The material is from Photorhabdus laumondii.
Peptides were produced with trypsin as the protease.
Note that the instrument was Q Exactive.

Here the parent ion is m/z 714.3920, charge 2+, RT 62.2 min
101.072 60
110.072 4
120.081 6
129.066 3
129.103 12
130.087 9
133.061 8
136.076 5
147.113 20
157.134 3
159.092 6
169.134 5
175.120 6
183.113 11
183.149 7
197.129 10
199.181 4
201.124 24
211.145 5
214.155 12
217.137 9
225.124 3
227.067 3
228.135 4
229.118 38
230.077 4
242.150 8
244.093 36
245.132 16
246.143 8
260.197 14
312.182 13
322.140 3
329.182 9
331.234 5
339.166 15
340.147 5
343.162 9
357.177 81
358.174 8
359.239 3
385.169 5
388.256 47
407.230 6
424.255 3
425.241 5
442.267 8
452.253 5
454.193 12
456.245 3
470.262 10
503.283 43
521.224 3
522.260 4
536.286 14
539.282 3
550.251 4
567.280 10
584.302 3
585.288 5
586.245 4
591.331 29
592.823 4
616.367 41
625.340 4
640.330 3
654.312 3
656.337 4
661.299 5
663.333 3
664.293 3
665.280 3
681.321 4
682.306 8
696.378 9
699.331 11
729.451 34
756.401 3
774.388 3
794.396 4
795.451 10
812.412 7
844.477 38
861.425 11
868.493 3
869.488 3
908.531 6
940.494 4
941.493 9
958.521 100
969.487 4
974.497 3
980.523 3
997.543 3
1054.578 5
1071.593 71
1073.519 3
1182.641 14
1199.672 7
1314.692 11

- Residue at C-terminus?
  Lysine (K).

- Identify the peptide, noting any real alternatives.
  LDQLNDLLDGALK
Certainty: very strong, 99%

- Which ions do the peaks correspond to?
  * 101.072 = Imm-Q
* 129.066 = int GA
* 129.103 = y1-H2O
* 130.087 = y1-NH3
* 147.113 = y1
* 201.124 = a2
* 214.155 = int QL-CO
* 228.135 = int LN
* 229.118 = b2
* 230.077 = int ND
* 242.150 = int QL
* 244.093 = int DQ
* 260.197 = y2
* 329.182 = a3
* 331.234 = y3
* 339.166 = b3-H2O
* 340.147 = b3-NH3
* 343.162 = int LND
* 357.177 = b3
* 388.256 = y4
* 442.267 = a4
* 452.253 = b4-H2O
* 456.245 = int LNDL
* 470.262 = b4
* 503.283 = y5
* 567.280 = b5-NH3
* 584.302 = b5
* 591.331 = y11-H2O 2+
* 616.367 = y6
* 681.321 = b6-H2O
* 682.306 = b6-NH3
* 699.331 = b6
* 729.451 = y7
* 812.412 = b7
* 844.477 = y8
* 941.493 = y9-NH3
* 958.521 = y9
* 1054.578 = y10-NH3
* 1182.641 = y11-NH3
* 1199.672 = y11
* 1314.692 = y12
Likely also present: LMLPLSLSFDHR/2 at m/z 714.89, with y1 175.120, b2 245.132, y2 312.182, y5 661.299, y6 774.388, y7 861.425, y8 974.497